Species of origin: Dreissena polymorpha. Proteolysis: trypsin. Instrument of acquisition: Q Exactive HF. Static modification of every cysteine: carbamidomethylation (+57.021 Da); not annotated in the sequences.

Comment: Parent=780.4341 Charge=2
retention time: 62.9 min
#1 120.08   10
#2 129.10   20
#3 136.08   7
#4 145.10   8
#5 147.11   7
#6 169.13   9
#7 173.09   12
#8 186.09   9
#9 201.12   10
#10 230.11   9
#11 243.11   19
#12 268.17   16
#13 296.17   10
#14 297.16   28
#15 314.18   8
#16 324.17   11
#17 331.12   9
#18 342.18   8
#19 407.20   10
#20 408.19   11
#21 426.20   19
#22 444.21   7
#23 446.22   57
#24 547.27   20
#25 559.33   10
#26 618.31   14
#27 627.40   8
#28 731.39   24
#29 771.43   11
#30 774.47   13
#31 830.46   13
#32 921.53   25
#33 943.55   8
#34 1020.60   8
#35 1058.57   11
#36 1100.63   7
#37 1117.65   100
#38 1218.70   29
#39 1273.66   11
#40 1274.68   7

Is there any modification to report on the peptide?
No, nothing to report.

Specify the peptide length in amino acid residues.
It contains 14 residues.

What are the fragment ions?
147.11 y1+, 627.40 y5+, 774.47 y6+, 921.53 y7+, 1020.60 y8+, 1117.65 y9+, 559.33 y9++, 1218.70 y10+, 186.09 b2+, 243.11 b3+, 342.18 b4+, 129.10 y1-H2O+, 1100.63 y9-NH3+, 324.17 b4-H2O+, 426.20 b5-NH3+, 314.18 a4+, 771.43 parent-H2O++, 201.12 int VT, 120.08 immonium F

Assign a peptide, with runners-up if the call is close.
#1 QGGVTPVFFNIRPK | 0.90
Likely also present: ATISQDLVLATPSDK (2+), giving 173.09 b2+, 446.22 y4+, 547.27 y5+, 618.31 y6+, 731.39 y7+, 830.46 y8+, 943.55 y9+, 1058.57 y10+, 1273.66 y12+